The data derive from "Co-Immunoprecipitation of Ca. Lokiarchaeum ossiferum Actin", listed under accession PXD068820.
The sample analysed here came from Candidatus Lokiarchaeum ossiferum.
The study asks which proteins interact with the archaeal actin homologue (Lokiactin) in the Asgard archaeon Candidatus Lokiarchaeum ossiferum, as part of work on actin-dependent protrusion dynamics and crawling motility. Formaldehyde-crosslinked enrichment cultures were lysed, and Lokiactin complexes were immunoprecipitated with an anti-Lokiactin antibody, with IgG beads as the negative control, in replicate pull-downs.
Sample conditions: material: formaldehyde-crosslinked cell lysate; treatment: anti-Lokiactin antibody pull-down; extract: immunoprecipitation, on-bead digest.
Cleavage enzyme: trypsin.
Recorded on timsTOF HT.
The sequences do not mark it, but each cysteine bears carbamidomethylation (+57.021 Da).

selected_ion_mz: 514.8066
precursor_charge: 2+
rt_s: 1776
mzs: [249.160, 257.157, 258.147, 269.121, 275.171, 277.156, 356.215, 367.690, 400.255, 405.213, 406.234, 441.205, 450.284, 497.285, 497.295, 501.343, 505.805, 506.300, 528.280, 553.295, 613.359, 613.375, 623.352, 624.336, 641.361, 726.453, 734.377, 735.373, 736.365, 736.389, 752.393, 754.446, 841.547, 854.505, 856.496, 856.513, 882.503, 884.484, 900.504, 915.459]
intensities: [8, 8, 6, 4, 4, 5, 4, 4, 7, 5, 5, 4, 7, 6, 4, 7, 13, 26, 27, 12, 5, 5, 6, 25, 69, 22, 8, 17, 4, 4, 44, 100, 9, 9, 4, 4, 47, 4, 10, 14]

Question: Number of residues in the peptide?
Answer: Peptide length = 8 residues.

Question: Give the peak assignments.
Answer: y2-17 (258.147), b2-17 (269.121), y2 (275.171), internal IEL (356.215), y7^2 (450.284), y4 (501.343), prec-18^2 (505.805), prec-17^2 (506.300), b4 (528.280), y5-17 (613.359), b5-18 (623.352), b5-17 (624.336), b5 (641.361), a6 (726.453), b6 (754.446), a7 (854.505), b7 (882.503)

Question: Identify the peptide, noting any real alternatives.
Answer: ERIELLQK
Conf.: 98%